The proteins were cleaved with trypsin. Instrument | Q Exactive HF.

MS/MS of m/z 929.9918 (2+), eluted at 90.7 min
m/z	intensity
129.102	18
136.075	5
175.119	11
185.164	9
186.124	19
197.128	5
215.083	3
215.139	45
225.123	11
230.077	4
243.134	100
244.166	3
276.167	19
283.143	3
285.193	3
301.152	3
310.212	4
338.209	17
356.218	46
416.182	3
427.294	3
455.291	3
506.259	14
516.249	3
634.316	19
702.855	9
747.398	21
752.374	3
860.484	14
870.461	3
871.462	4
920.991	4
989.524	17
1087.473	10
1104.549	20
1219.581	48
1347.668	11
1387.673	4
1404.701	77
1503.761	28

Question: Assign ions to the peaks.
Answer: y(1) 175.119, internal GK 186.124, a(2) 215.139, b(2)-H2O 225.123, b(2) 243.134, y(2) 276.167, internal VGK 285.193, internal GKD 301.152, b(3)-H2O 338.209, b(3) 356.218, a(4) 427.294, b(4) 455.291, y(4) 506.259, y(5) 634.316, y(12)++ 702.855, y(6) 747.398, y(13)++ 752.374, y(7) 860.484, b(8) 870.461, precursor-H2O++ 920.991, y(8) 989.524, y(9) 1104.549, y(10) 1219.581, y(11) 1347.668, y(12)-NH3 1387.673, y(12) 1404.701, y(13) 1503.761

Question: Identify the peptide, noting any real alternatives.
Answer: ELLVGKDDELLQTETR
Estimated probability: 99%

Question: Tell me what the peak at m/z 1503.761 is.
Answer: Assignment for m/z 1503.761: y(13), i.e. the last 13 residues (VGKDDELLQTETR), charge 1+.

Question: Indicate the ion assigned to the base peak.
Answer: The ion at m/z 243.134 is b(2), corresponding to the first 2 residues (EL), charge 1+.